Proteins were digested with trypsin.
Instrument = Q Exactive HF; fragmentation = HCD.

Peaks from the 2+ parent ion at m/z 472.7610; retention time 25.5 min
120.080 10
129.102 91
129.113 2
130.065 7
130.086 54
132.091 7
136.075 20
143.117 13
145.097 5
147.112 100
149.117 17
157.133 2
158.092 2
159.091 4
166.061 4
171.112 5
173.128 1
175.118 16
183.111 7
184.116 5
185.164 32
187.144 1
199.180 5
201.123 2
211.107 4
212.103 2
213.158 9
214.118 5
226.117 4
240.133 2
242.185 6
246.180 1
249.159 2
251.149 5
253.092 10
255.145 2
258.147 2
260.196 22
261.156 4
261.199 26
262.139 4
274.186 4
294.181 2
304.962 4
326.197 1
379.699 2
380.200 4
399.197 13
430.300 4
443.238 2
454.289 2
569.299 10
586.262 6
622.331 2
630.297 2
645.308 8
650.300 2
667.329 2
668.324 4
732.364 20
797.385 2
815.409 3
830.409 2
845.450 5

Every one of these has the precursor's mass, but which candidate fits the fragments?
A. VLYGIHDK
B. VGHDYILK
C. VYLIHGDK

Candidate A. Matched b and y ions by option: 7 for A, 3 for B and 4 for C.

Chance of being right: 99%
Assigned peaks: y1 at 147.112, y1-H2O at 129.102, y1-NH3 at 130.086, a2 at 185.164, y6 at 732.364, immonium Y at 136.075, y3 at 399.197, internal GI-CO at 143.117, internal HD at 253.092, y5 at 569.299, b2 at 213.158, internal IH at 251.149, y7 at 845.450, internal GI at 171.112, y2 at 262.139